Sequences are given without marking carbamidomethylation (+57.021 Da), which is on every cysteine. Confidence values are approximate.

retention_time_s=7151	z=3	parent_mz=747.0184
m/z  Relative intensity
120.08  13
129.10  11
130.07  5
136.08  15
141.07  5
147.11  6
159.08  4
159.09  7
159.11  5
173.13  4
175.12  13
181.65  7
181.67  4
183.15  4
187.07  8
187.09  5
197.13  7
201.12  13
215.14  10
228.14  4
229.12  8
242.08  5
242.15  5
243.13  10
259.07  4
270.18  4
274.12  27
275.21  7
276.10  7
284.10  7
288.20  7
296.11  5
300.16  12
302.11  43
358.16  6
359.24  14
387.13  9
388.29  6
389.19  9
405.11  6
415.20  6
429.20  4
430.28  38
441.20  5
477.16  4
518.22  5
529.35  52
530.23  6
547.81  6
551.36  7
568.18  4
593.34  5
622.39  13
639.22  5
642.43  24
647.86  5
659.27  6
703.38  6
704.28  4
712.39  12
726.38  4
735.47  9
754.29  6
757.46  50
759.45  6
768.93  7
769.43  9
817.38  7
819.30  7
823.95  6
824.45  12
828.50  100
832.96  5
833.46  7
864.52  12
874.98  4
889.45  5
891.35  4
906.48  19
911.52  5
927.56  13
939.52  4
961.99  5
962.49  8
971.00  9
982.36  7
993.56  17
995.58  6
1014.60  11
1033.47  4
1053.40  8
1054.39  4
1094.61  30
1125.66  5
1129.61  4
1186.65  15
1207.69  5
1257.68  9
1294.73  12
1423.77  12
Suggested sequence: DWIDECYAGDSVADIVAALR (prob. 99%)
Calculated mass: 2238.0263 Da
Explained intensity: 50%
Cleavages seen: 17 of 19
Measured neutral mass: 2238.033 Da
Order taken from the database: D1-W2, G9-D10
Ion assignments: 136.08 imm. Y; 159.09 imm. W; 175.12 y1+; 201.12 internal ID-CO; 229.12 internal ID; 242.15 internal VAA; 274.12 a2+; 284.10 b2-H2O+; 288.20 y2+; 302.11 b2+; 358.16 internal IDE; 359.24 y3+; 405.11 internal DEC; 415.20 b3+; 430.28 y4+; 529.35 y5+; 530.23 b4+; 642.43 y6+; 659.27 b5+; 757.46 y7+; 819.30 b6+; 828.50 y8+; 927.56 y9+; 982.36 b7+; 1014.60 y10+; 1053.40 b8+; 1186.65 y12+; 1257.68 y13+
Likely interfering peptide: ADLEM[+15.9949]QIESLTEELAYLKK, 3+, precursor 747.39. Ions: 147.11 y1+; 187.07 b2+; 275.21 y2+; 300.16 b3+; 388.29 y3+; 429.20 b4+; 551.36 y4+; 622.39 y5+; 735.47 y6+; 864.52 y7+; 993.56 y8+; 1094.61 y9+; 1207.69 y10+; 1294.73 y11+; 1423.77 y12+

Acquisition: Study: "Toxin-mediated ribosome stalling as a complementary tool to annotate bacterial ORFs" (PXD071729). Sample organism: Mycobacterium tuberculosis H37Rv. Digestion of the proteins employed trypsin. Spectra were acquired on Orbitrap Eclipse.